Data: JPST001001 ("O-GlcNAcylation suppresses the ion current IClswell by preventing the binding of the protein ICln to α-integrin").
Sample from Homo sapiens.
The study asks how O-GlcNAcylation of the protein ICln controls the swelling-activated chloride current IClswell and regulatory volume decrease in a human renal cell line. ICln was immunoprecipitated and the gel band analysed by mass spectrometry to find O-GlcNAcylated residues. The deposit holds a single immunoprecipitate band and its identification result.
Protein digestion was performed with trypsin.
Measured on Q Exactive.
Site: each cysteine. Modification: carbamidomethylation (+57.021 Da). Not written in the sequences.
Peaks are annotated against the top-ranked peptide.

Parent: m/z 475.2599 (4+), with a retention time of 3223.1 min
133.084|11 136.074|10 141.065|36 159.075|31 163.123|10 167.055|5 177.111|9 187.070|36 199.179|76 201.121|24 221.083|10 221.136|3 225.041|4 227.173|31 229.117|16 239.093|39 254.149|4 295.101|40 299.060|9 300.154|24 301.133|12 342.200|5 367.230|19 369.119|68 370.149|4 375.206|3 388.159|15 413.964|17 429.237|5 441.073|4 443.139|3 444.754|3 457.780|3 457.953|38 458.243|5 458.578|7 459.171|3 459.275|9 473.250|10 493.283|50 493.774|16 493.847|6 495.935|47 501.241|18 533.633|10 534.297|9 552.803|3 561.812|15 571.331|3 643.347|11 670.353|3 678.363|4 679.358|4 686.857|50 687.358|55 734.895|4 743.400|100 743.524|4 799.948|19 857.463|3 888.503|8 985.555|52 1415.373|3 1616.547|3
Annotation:
* 743.400 = y12(2+)
* 199.179 = int LI-CO
* 687.358 = y11(2+)+i
* 985.555 = y8
* 493.283 = y8(2+)
* 686.857 = y11(2+)
* 495.935 = y12(3+)
* 187.070 = b2
* 159.075 = a2
* 227.173 = int LI
* 201.121 = int LS
* 300.154 = b3
* 799.948 = y13(2+)
* 501.241 = int LSYH
* 229.117 = int DL
* 388.159 = int SYH
* 561.812 = y9(2+)
* 643.347 = y10(2+)
* 533.633 = y13(3+)
* 136.074 = immonium Y
* 888.503 = y7
* 458.578 = y11(3+)+i
* 429.237 = y10(3+)
* 342.200 = int DLI
* 458.243 = y11(3+)
* 734.895 = y12-NH3(2+)
* 370.149 = int SYH-H2O
* 678.363 = y5
* 375.206 = y3
* 571.331 = y14(3+)
* 444.754 = y7(2+)
Proposed peptide: ADLILSYHPPIFRPMK, confident, 99%
Mods: none
Error: -9.4 ppm
Bonds covered: 10 of 15
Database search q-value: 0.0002
Protein match: NIF3-like protein 1 (NIF3L1, Q9GZT8)
Taxon: Homo sapiens
Residues the ladder does not order: A1-D2, P10-I11, F12-R13, P14-K16